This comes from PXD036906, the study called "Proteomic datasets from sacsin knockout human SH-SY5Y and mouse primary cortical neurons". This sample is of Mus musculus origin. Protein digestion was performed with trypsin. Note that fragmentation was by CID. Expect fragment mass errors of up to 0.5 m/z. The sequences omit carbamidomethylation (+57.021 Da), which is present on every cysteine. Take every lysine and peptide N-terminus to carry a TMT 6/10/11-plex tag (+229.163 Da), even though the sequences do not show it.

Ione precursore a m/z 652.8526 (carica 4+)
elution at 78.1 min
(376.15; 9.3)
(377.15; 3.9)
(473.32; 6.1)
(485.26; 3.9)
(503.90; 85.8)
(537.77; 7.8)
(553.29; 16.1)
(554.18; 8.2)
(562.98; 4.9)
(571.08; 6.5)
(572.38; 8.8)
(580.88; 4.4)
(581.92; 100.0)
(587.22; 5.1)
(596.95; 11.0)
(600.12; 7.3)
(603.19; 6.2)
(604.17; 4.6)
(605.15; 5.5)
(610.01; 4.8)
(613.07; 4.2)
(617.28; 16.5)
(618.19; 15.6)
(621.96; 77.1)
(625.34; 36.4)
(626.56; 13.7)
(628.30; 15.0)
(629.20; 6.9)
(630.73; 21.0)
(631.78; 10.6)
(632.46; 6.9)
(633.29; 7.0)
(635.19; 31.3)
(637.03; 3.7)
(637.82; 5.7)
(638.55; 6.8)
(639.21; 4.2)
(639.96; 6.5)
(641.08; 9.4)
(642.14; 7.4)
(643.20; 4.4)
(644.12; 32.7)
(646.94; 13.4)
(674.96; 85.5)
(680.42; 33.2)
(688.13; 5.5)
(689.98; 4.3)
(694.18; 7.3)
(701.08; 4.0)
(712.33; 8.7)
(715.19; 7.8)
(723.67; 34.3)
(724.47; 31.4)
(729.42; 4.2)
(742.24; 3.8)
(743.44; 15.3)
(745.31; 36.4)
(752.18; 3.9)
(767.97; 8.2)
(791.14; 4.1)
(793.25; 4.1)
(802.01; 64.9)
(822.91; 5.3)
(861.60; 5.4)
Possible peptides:
1. TSPAGGTWSSVVSGVPRLS[+79.9663]PK: very high
Mods: phosphorylation on S19
Formula: C107[13C]8H189N28[15N]2O36P
Calculated mass: 2607.3827 Da
Mass error: -0.6 ppm
Bond coverage: 7 of 20
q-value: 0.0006
From protein: Ataxin-2 (Atxn2, O70305)
Position in protein: 635-655
Species: Mus musculus
Order taken from the database: T1-S9, S10-V11, S13-G14, P16-S19
Interpreted peaks: y1 (376.15), y2 (473.32), y6²⁺ (503.90), y7²⁺ (553.29), y10²⁺ (674.96), y12²⁺ (767.97), b11²⁺ (630.73), b12²⁺ (680.42), b15²⁺ (802.01), b10-H2O²⁺ (572.38), b11-H2O²⁺ (621.96), b14-H2O²⁺ (743.44), b5-H2O or y9²⁺ (625.34)